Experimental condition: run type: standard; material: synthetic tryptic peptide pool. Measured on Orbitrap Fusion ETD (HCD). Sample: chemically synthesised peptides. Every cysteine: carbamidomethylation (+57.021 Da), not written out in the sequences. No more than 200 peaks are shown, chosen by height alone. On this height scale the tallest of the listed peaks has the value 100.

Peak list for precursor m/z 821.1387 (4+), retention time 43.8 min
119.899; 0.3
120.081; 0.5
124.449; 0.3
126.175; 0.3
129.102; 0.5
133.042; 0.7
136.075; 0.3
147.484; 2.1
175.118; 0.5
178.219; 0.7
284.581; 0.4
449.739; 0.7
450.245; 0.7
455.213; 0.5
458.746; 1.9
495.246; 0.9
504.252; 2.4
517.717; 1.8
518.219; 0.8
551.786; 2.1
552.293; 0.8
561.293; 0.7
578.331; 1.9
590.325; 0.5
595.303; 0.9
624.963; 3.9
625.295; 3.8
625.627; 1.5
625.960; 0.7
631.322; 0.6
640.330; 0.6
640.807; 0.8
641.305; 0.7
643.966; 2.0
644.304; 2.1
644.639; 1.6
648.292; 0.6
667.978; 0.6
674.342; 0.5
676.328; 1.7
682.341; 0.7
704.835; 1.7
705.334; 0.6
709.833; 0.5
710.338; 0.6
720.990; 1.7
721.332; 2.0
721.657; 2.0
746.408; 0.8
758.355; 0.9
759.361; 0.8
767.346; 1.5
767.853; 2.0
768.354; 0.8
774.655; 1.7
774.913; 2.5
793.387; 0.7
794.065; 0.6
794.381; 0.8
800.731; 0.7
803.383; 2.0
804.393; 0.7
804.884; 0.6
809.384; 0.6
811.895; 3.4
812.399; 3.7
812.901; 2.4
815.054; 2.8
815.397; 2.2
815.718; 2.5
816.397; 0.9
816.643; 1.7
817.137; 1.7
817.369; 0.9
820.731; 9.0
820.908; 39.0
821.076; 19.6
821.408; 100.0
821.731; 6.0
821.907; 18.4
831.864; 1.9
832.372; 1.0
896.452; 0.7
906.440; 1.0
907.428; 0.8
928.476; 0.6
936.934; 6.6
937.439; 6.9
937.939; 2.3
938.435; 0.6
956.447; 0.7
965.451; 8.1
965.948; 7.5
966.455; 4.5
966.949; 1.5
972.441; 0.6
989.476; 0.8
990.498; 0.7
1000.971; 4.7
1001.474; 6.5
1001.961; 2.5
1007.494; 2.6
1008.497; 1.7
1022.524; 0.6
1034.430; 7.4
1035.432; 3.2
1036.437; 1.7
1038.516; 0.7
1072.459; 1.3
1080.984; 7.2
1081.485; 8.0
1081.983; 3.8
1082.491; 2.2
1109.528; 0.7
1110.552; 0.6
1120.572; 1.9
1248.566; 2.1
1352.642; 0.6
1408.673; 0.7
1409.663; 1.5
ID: VVHELPACTLCAGPLEDAVTIPCGHTFCR with an M+1 precursor
Confidence in the match: 0.40
Not ruled out: anything else (prob. 0.60)
Peak assignments: 120.08 (imm(F)), 133.04 (imm(C(cam))), 175.12 (y1), 455.21 (int. PLED), 495.25 (b9-H2O(2+)), 504.25 (b9(2+)), 517.72 (y8(2+)), 518.22 (y8(2+) M+1), 551.79 (b10-H2O(2+)), 552.29 (b10-H2O(2+) M+1), 578.33 (b5), 624.96 (y16(3+)), 625.30 (y16(3+) M+1), 625.63 (y16(3+) M+2), 625.96 (y16(3+) M+3), 640.81 (b11(2+)), 641.31 (b11(2+) M+1), 643.97 (y17(3+)), 644.30 (y17(3+) M+1), 644.64 (y17(3+) M+2), 676.33 (b12(2+)), 704.84 (b13(2+)), 705.33 (b13(2+) M+1), 709.83 (y12(2+)), 710.34 (y12(2+) M+1), 720.99 (y19(3+)), 721.33 (y19(3+) M+1), 721.66 (y19(3+) M+2), 746.41 (b7), 758.36 (y13-H2O(2+)), 767.35 (y13(2+)), 767.85 (y13(2+) M+1), 768.35 (y13(2+) M+2), 816.64 (p-NH3(4+)), 831.86 (y14(2+)), 832.37 (y14(2+) M+1), 906.44 (b8), 907.43 (b8 M+1), 936.93 (y16(2+)), 937.44 (y16(2+) M+1), 937.94 (y16(2+) M+2), 938.44 (y16(2+) M+3), 956.45 (y17-H2O(2+)), 965.45 (y17(2+)), 965.95 (y17(2+) M+1), 966.46 (y17(2+) M+2), 966.95 (y17(2+) M+3), 989.48 (b9-H2O), 1000.97 (y18(2+)), 1001.47 (y18(2+) M+1), 1001.96 (y18(2+) M+2), 1007.49 (b9), 1008.50 (b9 M+1), 1034.43 (y8), 1035.43 (y8 M+1), 1036.44 (y8 M+2), 1072.46 (y19-NH3(2+)), 1080.98 (y19(2+)), 1081.49 (y19(2+) M+1), 1081.98 (y19(2+) M+2), 1082.49 (y19(2+) M+3), 1120.57 (b10), 1248.57 (y10), 1408.67 (b13), 1409.66 (b13 M+1)